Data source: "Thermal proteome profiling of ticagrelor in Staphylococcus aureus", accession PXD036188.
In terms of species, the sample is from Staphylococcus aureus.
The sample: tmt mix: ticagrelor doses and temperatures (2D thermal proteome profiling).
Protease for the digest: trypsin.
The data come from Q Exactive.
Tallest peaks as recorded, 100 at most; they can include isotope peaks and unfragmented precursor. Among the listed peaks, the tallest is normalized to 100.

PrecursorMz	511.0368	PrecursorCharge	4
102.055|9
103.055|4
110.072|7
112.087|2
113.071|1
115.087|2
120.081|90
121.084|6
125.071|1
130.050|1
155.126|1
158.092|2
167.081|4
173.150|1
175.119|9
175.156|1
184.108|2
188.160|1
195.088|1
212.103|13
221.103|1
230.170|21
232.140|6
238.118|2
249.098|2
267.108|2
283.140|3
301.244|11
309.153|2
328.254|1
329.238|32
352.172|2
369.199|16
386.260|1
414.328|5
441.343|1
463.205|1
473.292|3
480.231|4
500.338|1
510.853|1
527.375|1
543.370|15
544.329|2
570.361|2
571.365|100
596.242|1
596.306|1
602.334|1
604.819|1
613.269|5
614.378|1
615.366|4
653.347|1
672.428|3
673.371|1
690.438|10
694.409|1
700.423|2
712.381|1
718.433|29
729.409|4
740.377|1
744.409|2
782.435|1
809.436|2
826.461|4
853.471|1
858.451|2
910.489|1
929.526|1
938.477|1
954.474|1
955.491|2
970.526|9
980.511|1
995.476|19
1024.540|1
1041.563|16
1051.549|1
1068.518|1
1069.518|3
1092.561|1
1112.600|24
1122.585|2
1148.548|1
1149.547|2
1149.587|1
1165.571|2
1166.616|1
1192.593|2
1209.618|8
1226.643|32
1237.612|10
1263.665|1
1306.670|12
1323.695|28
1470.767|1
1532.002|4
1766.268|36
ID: (+229.16)-VIEFPNAAK(+229.16)DEHGR
ID confidence: 0.99
PTMs: a TMT 6/10/11-plex tag on the N-terminus and a TMT 6/10/11-plex tag on K9
Elemental formula: C85[13C]8H147N23[15N]2O26
Mass error: +1.1 ppm
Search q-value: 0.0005
Protein match: Inosine-5'-monophosphate dehydrogenase (guaB, P65169)
Protein positions: 206-219
Residues the ladder does not order: I2-E3, D10-E11
Annotation: immonium E 102.055; immonium H 110.072; immonium R-NH3 112.087; immonium F 120.081; immonium F 13C 121.084; y1-NH3+ 158.092; y1+ 175.119; internal PN-CO 184.108; internal HG 195.088; internal PN 212.103; whole tag 230.170; y2+ 232.140; internal EH-H2O 249.098; internal EH 267.108; internal PNA 283.140; a1+ 301.244; b1+ 329.238; y3-NH3+ 352.172; y3+ 369.199; a2+ 414.328; internal K(+229.16)D 473.292; y4-H2O+ 480.231; internal AAK(+229.16) 500.338; a3+ 543.370; internal AK(+229.16)D 544.329; b3+ 571.365; y5-NH3+ 596.242; internal K(+229.16)DE 602.334; y9-H2O++ 604.819; y5+ 613.269; internal NAAK(+229.16) 614.378; internal AAK(+229.16)D 615.366; y10-H2O++ 653.347; internal AK(+229.16)DE 673.371; a4+ 690.438; b4-H2O+ 700.423; b4+ 718.433; internal PNAAK(+229.16)D 826.461; b6+ 929.526; y6+ 970.526; y7-NH3+ 1024.540; y7+ 1041.563; y8+ 1112.600; y9-NH3+ 1209.618; y9+ 1226.643; y10-NH3+ 1306.670; y10+ 1323.695; y11+ 1470.767